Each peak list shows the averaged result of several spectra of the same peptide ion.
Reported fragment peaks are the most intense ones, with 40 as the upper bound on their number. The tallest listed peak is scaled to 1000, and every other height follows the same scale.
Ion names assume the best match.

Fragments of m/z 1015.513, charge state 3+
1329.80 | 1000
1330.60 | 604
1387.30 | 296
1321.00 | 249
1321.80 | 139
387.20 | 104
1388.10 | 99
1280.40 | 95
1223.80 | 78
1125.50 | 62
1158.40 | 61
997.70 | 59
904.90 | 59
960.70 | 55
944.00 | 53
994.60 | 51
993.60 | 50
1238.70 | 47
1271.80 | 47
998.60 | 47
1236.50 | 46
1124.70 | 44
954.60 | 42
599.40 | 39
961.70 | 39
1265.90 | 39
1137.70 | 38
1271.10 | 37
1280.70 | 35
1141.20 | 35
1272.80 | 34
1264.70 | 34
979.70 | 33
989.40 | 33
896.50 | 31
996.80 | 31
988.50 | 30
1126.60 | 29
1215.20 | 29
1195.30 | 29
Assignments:
ion	m/z
y3 +DPR	387.20
y5 +LV	599.40
y10	1236.50
y16 2+	960.70
b10	1125.50
b16 2+	904.90
b17 2+ +V	954.60
b21 2+	1223.80
b22 2+ +L	1280.40
b23 2+ +V	1329.80
b24 2+ +D	1387.30
b9-H2O	994.60
b22-H2O 2+	1271.10
b23-H2O 2+ or b23-NH3 2+	1321.00
b10 M+1	1126.60
Putative peptide: EAQKELEALIQNLDNVVEDYMLVDPR
Certainty: 90%
Modifications: none
Calculated mass: 3043.5172 Da
Explained intensity: 57%
Cleavages seen: 7 of 25
Protein: Vigilin (Hdlbp, Q9Z1A6)
Position in protein: 785-810
Residues the ladder does not order: E1-I10, Q11-V16, E18-M21, P25-R26

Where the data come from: Material from Rattus norvegicus was analysed. Fragmentation was carried out by CID. Fragments were measured at unit resolution, so match them within 0.5 m/z.